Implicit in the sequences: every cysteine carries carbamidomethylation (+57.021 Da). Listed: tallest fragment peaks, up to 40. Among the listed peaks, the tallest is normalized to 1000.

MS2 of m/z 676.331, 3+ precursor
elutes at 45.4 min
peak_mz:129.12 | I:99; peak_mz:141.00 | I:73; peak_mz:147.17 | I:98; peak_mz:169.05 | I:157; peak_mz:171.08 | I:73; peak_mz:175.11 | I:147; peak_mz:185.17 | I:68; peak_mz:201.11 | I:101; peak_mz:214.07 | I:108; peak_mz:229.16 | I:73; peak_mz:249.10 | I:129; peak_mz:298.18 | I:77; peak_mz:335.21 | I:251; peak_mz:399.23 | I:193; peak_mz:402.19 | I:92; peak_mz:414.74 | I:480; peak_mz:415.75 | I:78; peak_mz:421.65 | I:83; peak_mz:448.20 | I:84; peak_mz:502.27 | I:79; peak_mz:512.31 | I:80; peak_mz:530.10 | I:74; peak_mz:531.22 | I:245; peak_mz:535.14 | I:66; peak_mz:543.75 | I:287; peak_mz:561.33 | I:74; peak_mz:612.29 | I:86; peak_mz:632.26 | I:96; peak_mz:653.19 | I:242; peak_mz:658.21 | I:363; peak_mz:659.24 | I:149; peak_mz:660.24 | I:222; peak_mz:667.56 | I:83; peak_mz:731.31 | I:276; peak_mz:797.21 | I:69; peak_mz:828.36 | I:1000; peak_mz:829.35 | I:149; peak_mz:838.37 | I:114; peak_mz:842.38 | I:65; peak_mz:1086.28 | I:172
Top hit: TM(ox)GKPPVDEDIPAEEQVR (55%) or TM(ox)GKPPVDDEIPAEEQVR (45%)
More than one peptide fits the precursor and some of the fragments.
What each peak is, assuming the first:
- 175.11: y1
- 249.10: b2
- 402.19: y3
- 414.74: y7++
- 421.65: b8++
- 531.22: y4 or b5
- 543.75: b10++
- 660.24: y5
- 731.31: y6
- 797.21: y14++
- 828.36: y7
- 829.35: y7 isotope
- 842.38: b8
- 1086.28: b10

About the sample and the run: The sample was taken from Salmonella phage SPN3US. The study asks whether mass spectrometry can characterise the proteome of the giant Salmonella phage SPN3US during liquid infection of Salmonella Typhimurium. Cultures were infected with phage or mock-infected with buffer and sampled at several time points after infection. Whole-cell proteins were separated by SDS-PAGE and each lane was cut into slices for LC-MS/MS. Recorded for this sample: material: cells; medium: M9CA medium with glucose. Protease for the digest: trypsin. Acquired on Orbitrap Fusion Lumos. Expect fragment mass errors of up to 0.5 m/z.